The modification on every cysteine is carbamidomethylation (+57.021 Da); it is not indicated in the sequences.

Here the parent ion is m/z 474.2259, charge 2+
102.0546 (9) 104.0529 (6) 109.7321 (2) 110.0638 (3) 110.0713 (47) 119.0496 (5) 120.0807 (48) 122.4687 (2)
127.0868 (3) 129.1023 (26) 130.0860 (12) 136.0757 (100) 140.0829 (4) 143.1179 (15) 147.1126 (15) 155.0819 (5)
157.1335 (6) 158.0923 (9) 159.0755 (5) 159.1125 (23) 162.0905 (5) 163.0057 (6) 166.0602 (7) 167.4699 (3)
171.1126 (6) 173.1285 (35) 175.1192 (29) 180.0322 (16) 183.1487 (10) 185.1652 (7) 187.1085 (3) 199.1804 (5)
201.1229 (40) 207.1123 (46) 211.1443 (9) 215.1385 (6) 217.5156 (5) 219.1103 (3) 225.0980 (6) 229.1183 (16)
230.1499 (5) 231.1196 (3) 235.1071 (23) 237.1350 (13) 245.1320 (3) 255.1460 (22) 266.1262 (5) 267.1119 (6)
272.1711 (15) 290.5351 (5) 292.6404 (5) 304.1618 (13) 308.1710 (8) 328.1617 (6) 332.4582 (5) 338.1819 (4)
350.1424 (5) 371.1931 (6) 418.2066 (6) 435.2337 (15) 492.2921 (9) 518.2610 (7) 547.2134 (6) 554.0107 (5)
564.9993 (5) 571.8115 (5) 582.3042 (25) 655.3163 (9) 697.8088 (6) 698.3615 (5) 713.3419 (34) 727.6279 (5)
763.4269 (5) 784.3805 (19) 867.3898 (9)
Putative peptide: YAMFYPR [99%]
Elemental formula: C46H62N10O10S
Monoisotopic mass: 946.4371 Da
Precursor mass error: +0.1 ppm
Share of listed intensity explained: 42%
Backbone bonds with an ion: 6 of 6
Observed mass: 946.437 Da
Order not fixed by the main ion series: none
Fragment ions: [(136.0757, "Y immonium"), (120.0807, "F immonium"), (207.1123, "a2"), (713.3419, "y5"), (175.1192, "y1"), (582.3042, "y4"), (235.1071, "b2"), (255.1460, "y2-17"), (784.3805, "y6"), (435.2337, "y3"), (272.1711, "y2"), (158.0923, "y1-17"), (104.0529, "M immonium"), (418.2066, "y3-17")]

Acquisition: Conditions of this sample: run type: standard. Fragment ions were generated by HCD. No biological sample was used; the peptides were synthesised.